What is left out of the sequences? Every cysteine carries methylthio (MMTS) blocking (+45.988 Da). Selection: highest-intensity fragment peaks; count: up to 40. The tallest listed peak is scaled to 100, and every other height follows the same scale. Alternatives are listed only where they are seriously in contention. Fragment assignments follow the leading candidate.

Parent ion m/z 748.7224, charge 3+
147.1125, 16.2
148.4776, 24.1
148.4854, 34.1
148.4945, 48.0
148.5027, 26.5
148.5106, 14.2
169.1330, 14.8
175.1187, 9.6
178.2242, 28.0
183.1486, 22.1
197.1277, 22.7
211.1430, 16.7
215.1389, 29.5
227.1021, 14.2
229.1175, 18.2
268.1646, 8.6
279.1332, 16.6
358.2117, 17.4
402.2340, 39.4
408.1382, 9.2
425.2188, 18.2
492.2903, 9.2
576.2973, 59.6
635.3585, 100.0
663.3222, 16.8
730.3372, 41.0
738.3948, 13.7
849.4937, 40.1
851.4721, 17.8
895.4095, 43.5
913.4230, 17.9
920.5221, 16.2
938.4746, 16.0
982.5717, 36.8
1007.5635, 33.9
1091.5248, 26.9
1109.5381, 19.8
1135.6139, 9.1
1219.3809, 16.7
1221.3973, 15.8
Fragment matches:
147.1125 y1
425.2188 y3
635.3585 y5
849.4937 y7
920.5221 y8
1007.5635 y9
1135.6139 y10
913.4230 b8
1109.5381 b10
663.3222 b6-H2O
895.4095 b8-H2O
1091.5248 b10-H2O
215.1389 a2
358.2117 int. PLF
Hits: {"ELGFPHMTPVQSATIPLFMK": "fairly confident"}
Modifications: none; Molecular formula: C104H162N24O27S2; Explained intensity: 41%; Backbone bonds with an ion: 8 of 19; Neutral mass: 2243.145 Da; Residues whose order the peaks leave open: E1-T8, P9-V10, T14-I15, P16-L17, F18-M19

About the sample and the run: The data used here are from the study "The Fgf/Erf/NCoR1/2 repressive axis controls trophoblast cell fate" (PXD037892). Origin (species): Mus musculus. Sample conditions: strain: TSGFP trophoblast stem cell line; material: trophoblast stem cells; genotype: Tbl1x-3xFlag overexpression; treatment: PD0325901; dose: 3 µM; extract: anti-FLAG co-immunoprecipitation of nuclear extract, on-bead digest; method: Orbitrap Fusion Lumos. Enzyme: trypsin. Fragmentation was carried out by HCD.